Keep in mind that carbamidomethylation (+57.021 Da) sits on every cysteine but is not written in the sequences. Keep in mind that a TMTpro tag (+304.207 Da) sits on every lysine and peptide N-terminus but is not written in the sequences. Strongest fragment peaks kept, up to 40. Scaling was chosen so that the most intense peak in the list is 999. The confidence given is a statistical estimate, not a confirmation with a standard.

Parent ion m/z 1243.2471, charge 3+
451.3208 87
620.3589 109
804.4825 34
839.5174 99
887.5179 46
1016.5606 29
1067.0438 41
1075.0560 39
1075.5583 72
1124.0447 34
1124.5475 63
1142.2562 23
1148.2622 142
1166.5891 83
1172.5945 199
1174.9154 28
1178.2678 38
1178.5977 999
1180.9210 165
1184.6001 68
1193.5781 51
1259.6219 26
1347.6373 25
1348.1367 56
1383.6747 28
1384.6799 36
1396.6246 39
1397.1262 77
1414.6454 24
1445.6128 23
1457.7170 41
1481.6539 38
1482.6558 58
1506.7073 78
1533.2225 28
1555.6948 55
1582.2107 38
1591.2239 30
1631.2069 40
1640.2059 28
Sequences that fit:
1. SIDALT[Phospho]ENENNKNDAECS[Phospho]DSTTVK, probability 0.85
2. none of these, probability 0.15
Mods: phosphorylation on T6 and phosphorylation on S18; Calculated mass: 3726.7154 Da; Matched intensity: 24%; Protein: Polyadenylate-binding protein-interacting protein 1, putative (PF3D7_1107300, Q8IIS9); Location: 1698-1721; Species: Plasmodium falciparum; Measured neutral mass: 3726.719 Da; Stretches of unproven order: S1-D3, A4-L5, T6-D14, A15-D19, S20-V23
Fragment annotation:
451.3208  y1
620.3589  b3
804.4825  b5
839.5174  y5
887.5179  b6-H3PO4
1016.5606  b7-H3PO4
1075.0560  b14-H3PO4++
1075.5583  b14-H3PO4++ isotope
1124.0447  b14++
1124.5475  b14++ isotope
1383.6747  y10-H3PO4
1384.6799  y10-H3PO4 isotope
1481.6539  y10
1482.6558  y10 isotope

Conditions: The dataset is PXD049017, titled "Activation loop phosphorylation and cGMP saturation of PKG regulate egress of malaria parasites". The analysed material came from Plasmodium falciparum 3D7. Sample conditions: strain: 3D7; material: schizonts; treatment: compound 2 for 2 h then washout for 15 min; extract: phosphopeptides (SMOAC TiO2 and Fe-NTA), high pH reversed-phase fraction; tmt mix: PKG-GFP control, pkg T695A and pkg T695E lines (rapamycin treated), 3 biological x 2 technical replicates; fraction: 4. The digesting enzyme was trypsin. Mass spectrometer Orbitrap Eclipse, fragmentation CID.